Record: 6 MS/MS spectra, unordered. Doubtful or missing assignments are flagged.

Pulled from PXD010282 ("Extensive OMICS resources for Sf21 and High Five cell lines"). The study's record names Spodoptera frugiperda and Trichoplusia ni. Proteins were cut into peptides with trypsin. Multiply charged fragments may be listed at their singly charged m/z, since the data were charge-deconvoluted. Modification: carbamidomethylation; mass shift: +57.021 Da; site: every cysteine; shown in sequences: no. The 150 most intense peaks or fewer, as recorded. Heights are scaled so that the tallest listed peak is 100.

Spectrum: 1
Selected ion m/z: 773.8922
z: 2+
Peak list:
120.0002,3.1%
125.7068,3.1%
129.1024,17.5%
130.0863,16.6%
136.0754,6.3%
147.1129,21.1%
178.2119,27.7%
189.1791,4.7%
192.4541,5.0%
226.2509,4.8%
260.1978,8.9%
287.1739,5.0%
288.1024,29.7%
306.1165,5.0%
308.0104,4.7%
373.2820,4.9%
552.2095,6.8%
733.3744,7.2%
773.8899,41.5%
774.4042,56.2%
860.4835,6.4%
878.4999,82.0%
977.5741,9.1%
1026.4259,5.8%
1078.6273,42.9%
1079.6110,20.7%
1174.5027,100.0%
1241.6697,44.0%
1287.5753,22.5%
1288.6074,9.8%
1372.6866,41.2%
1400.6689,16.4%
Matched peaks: y1-H2O 129.1024; y1-NH3 130.0863; imm. Y 136.0754; y1 147.1129; y2 260.1978; b3-H2O 288.1024; b3 306.1165; y3 373.2820; b5-H2O 552.2095; y8-H2O 860.4835; y8 878.4999; y9 977.5741; y10 1078.6273; b11 1174.5027; y11 1241.6697; b12 1287.5753; a13 1372.6866; b13 1400.6689
Putative peptide: SSMYTVPVTADLLK with a sodium ion in place of a proton (+21.982 Da); the site is not settled 0.90

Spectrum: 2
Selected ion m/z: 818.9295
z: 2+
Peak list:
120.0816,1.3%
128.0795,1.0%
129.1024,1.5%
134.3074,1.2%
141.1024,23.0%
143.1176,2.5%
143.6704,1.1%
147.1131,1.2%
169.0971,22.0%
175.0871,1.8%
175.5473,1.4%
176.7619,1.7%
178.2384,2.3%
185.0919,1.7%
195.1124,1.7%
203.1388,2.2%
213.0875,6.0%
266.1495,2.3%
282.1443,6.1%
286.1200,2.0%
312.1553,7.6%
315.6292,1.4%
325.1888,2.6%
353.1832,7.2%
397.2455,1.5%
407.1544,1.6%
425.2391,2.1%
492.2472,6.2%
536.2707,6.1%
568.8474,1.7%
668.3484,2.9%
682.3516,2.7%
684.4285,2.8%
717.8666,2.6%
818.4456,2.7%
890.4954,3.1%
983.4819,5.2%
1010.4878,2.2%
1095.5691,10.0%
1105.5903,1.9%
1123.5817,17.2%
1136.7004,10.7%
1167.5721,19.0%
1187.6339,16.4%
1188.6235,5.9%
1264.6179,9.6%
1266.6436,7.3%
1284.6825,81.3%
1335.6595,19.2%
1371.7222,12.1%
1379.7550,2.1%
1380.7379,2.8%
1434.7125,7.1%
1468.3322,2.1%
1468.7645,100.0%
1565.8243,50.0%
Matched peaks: a2 141.1024; b2 169.0971; int. PS 185.0919; int. PP 195.1124; y2 203.1388; b3 266.1495; int. PPS 282.1443; a4 325.1888; b4 353.1832; y5 536.2707; y9 890.4954; y12 1187.6339; y13 1284.6825; b14 1335.6595; y14 1371.7222; b15 1434.7125; y15 1468.7645; y16 1565.8243
Putative peptide: APPSPPAEGALLPDVIA with a sodium ion in place of a proton (+21.982 Da); the site is not settled 0.90

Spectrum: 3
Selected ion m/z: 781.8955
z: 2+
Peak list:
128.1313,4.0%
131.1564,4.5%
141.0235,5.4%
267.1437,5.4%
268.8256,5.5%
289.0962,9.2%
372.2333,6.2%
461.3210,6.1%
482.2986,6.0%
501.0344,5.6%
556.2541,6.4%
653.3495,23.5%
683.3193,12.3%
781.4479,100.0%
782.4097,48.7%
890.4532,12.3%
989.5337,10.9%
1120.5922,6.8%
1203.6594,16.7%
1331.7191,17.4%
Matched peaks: b3 289.0962; b6-H2O 556.2541; y7 890.4532; y8 989.5337; y10 1203.6594; y12 1331.7191
Putative peptide: ACGATIVN[Deamidated]RTEELK 0.30; alternatively ACGATIVNR[Deamidated]TEELK 0.15

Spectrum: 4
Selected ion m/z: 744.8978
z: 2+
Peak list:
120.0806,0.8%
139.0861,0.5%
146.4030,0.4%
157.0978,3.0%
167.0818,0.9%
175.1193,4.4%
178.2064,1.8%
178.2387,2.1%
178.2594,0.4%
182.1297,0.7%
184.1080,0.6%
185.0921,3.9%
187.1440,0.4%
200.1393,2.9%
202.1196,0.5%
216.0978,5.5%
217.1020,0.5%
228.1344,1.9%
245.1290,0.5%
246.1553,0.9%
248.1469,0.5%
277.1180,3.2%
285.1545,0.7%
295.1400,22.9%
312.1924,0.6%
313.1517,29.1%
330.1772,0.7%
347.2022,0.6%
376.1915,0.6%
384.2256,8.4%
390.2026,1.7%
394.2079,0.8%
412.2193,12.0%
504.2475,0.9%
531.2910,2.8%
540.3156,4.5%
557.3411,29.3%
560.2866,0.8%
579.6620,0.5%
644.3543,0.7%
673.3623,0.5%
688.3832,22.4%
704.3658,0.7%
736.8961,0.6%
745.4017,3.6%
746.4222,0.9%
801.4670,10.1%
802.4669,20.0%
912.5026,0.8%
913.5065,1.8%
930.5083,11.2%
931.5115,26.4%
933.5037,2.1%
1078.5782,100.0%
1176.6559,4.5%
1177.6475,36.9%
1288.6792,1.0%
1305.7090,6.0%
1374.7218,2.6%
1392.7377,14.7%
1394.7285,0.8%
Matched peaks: imm. F 120.0806; a2 157.0978; b2-H2O 167.0818; y1 175.1193; b2 185.0921; int. QV-CO 200.1393; int. SQ 216.0978; int. SQ isotope 217.1020; int. QV 228.1344; y2 246.1553; int. FE 277.1180; a3 285.1545; b3-H2O 295.1400; int. PLT 312.1924; b3 313.1517; y3-NH3 330.1772; y3 347.2022; a4 384.2256; int. FEL 390.2026; b4-H2O 394.2079; b4 412.2193; int. QVFE 504.2475; y5-NH3 540.3156; y5 557.3411; y6 688.3832; y7 801.4670; y8-H2O 912.5026; y8 930.5083; y10 1176.6559; y12-NH3 1374.7218
Putative peptide: PSQVFELMPLTAR 0.99
Calculated mass: 1487.7806 Da; Bonds covered: 10 of 12; Stretches of unproven order: P1-S2, P9-L10

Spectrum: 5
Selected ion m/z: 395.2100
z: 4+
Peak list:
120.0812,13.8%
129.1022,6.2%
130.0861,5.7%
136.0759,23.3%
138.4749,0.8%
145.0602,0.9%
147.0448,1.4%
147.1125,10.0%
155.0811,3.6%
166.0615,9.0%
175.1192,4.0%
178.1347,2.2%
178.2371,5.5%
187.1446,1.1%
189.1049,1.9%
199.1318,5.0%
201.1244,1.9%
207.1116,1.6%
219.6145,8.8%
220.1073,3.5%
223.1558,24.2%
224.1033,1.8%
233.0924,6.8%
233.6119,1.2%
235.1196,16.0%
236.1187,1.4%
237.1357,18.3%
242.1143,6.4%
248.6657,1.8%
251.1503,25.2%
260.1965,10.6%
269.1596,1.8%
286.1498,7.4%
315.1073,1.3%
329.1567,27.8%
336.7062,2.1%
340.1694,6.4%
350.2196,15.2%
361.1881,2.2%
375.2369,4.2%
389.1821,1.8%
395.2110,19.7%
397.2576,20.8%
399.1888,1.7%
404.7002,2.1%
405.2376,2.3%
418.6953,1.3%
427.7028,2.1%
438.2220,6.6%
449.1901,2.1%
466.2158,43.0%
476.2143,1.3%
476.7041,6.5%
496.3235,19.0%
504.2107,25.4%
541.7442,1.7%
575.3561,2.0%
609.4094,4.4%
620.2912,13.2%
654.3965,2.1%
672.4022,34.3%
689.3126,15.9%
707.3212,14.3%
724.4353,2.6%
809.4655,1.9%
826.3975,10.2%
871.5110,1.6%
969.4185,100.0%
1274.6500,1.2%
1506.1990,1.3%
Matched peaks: imm. F 120.0812; y1-H2O 129.1022; y1-NH3 130.0861; a1 145.0602; y1 147.1125; int. PG 155.0811; y3++ 199.1318; int. HI-CO 223.1558; int. PGS-H2O 224.1033; b3++ 233.6119; int. HP 235.1196; int. VH 237.1357; int. PGS 242.1143; y4++ 248.6657; int. HI 251.1503; y2 260.1965; b2 329.1567; int. IVH 350.2196; int. PGSF 389.1821; parent++++ 395.2110; y3 397.2576; b7-H2O++ 418.6953; b7++ 427.7028; a3 438.2220; b3-NH3 449.1901; b3 466.2158; b8-NH3++ 476.7041; y4 496.3235; int. PGSFD 504.2107; y5 609.4094; b5 620.2912; b6-H2O 689.3126; b6 707.3212; y6 724.4353; y7 871.5110; b8 969.4185
Putative peptide: [Carbamyl]-ERHPGSFDIVHIK 0.90
Calculated mass: 1576.8110 Da; Bonds covered: 10 of 12; Stretches of unproven order: E1-R2, P4-G5

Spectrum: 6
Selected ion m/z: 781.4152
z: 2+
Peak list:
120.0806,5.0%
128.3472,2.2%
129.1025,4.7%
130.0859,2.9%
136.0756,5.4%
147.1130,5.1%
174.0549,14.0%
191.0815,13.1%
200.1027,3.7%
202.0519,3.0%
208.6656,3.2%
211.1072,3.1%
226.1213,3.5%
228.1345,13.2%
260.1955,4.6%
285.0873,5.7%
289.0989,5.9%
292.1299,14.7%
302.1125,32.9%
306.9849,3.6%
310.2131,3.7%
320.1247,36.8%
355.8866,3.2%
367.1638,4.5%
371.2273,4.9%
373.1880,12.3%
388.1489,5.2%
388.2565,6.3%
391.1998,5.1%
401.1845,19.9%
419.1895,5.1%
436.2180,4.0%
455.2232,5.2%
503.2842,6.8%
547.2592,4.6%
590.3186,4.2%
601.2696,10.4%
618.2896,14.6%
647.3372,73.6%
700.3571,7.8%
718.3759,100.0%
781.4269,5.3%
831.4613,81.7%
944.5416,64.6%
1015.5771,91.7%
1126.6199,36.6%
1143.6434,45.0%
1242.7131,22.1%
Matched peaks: y1-H2O 129.1025; y1-NH3 130.0859; y1 147.1130; a1 191.0815; int. QA 200.1027; int. VQ 228.1345; y2 260.1955; a2 292.1299; b2-H2O 302.1125; b2 320.1247; y3-NH3 371.2273; int. GSDQ 388.1489; y3 388.2565; a3 391.1998; b3-H2O 401.1845; b3 419.1895; y4 503.2842; b4 547.2592; y5 590.3186; b5-NH3 601.2696; b5 618.2896; y6 647.3372; y7-H2O 700.3571; y7 718.3759; y8 831.4613; y9 944.5416; y10 1015.5771; y11-NH3 1126.6199; y11 1143.6434; y12 1242.7131
Putative peptide: W[Dioxidation]TVQALLAGSDQIK 0.90
Calculated mass: 1560.8148 Da; Bonds covered: 12 of 13; Stretches of unproven order: W1-T2